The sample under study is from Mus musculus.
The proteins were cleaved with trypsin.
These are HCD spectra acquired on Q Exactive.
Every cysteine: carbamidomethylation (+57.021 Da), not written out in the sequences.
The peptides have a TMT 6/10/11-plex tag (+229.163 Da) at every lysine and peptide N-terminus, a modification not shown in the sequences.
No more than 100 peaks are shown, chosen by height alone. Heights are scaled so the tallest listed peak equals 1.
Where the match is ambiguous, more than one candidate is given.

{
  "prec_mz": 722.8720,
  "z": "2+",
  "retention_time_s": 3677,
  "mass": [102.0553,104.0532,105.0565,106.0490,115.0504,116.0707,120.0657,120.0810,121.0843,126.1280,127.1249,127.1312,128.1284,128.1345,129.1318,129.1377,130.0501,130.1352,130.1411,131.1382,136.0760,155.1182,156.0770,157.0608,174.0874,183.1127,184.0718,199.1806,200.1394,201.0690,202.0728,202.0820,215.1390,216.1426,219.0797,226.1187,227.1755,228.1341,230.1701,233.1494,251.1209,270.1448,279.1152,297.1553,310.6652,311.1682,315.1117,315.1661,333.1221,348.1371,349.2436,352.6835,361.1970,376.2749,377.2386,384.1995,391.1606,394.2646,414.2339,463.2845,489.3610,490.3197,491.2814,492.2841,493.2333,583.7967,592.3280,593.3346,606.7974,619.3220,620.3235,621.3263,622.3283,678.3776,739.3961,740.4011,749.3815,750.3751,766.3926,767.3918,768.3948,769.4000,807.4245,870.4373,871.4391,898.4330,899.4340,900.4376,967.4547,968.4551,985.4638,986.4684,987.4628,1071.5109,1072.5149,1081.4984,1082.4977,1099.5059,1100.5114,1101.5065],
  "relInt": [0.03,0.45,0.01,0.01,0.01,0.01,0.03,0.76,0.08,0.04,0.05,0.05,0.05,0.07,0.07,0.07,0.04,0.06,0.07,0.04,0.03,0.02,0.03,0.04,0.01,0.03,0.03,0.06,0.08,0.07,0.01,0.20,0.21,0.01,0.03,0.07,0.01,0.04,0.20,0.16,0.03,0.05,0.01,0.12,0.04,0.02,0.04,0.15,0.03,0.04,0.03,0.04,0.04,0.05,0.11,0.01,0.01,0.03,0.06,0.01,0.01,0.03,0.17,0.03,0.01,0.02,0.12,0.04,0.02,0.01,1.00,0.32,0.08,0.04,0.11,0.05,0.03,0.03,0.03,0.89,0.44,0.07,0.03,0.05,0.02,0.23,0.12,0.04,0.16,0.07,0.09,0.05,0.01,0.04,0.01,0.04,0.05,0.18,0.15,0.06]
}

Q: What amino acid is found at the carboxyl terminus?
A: T, that is, threonine.

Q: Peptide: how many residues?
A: 10 residues in total.

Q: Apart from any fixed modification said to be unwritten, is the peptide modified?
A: No, there is none to report.

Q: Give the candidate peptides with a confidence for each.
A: FNEFMSNILT
Confidence: very strong, 99%
Alternatives: -

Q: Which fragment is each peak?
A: y1-H2O = 102.0553, immonium M = 104.0532, immonium M 13C = 105.0565, y1 = 120.0657, immonium F = 120.0810, immonium F 13C = 121.0843, tag reporter = 126.1280, tag reporter = 127.1249, tag reporter = 127.1312, tag reporter = 128.1284, tag reporter = 128.1345, tag reporter = 129.1318, tag reporter = 129.1377, tag reporter = 130.1352, tag reporter = 130.1411, tag reporter = 131.1382, SN-CO internal = 174.0874, SN-H2O internal = 184.0718, IL-CO internal = 199.1806, NI-CO internal = 200.1394, MS-H2O internal = 201.0690, MS-H2O internal 13C = 202.0728, SN internal = 202.0820, y2-H2O = 215.1390, y2-H2O 13C = 216.1426, MS internal = 219.0797, IL internal = 227.1755, NI internal = 228.1341, whole tag = 230.1701, y2 = 233.1494, FM-CO internal = 251.1209, FM internal = 279.1152, SNI-H2O internal = 297.1553, MSN-H2O internal = 315.1117, SNI internal = 315.1661, MSN internal = 333.1221, a1 = 349.2436, b1 = 377.2386, NEF internal = 391.1606, a2 = 463.2845, b2 = 491.2814, b2 13C = 492.2841, a3 = 592.3280, a3 13C = 593.3346, b3 = 620.3235, b3 13C = 621.3263, b3 13C2 = 622.3283, a4 = 739.3961, a4 13C = 740.4011, b4-H2O = 749.3815, b4 = 767.3918, b4 13C = 768.3948, b4 13C2 = 769.4000, a5 = 870.4373, a5 13C = 871.4391, b5 = 898.4330, b5 13C = 899.4340, b5 13C2 = 900.4376, b6-H2O = 967.4547, b6-H2O 13C = 968.4551, b6 = 985.4638, b6 13C = 986.4684, a7 = 1071.5109, a7 13C = 1072.5149, b7-H2O = 1081.4984, b7-H2O 13C = 1082.4977, b7 = 1099.5059, b7 13C = 1100.5114, b7 13C2 = 1101.5065

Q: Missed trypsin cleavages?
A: Count: 0.

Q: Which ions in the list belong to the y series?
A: y1 and y2.

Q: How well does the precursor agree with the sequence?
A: Theoretical m/z 722.8708; mass error +1.6 ppm.

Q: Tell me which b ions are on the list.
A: b1, b2, b3, b4, b5, b6 and b7.